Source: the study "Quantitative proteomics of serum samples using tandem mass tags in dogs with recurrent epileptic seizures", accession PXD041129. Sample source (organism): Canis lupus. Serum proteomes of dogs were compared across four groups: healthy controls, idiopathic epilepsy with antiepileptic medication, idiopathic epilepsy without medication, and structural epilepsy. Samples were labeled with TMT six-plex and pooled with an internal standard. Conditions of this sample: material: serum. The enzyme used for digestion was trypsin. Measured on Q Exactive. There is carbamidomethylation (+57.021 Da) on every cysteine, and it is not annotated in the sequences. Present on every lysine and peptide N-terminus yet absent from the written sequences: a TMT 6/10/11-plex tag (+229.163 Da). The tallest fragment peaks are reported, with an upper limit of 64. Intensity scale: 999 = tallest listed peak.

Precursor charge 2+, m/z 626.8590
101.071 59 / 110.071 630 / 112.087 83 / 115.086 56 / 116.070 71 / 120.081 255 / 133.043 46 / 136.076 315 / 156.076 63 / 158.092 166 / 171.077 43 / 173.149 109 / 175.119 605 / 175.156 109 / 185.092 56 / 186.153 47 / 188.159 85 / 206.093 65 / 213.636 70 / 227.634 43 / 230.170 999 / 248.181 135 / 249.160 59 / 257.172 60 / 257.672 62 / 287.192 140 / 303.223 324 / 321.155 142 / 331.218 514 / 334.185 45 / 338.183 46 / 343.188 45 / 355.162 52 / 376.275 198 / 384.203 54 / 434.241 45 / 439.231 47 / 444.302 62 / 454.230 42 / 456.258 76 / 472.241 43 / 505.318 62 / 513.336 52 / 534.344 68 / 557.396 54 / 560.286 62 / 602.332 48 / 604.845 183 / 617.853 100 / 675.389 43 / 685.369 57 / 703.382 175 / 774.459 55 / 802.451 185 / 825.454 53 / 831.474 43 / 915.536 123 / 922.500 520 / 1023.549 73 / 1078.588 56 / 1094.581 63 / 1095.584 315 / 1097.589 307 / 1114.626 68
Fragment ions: 112.087 = imm R-17; 136.076 = imm Y; 158.092 = y1-17; 175.119 = y1; 230.170 = whole tag; 303.223 = a1; 321.155 = y2-17; 331.218 = b1; 338.183 = y2; 434.241 = y3-17; 472.241 = internal PSSTV; 602.332 = b4; 617.853 = prec-18(2+); 675.389 = a5; 685.369 = b5-18; 703.382 = b5; 774.459 = a6; 802.451 = b6; 825.454 = y7; 915.536 = b7; 922.500 = y8; 1078.588 = b8
Peptide matches:
  TPSSTVLYR: 99%
PTMs: only the fixed ones | Calculated monoisotopic mass: 1251.7026 Da | Precursor mass error: +0.7 ppm | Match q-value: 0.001 | Peptide ends: one end was not made by the enzyme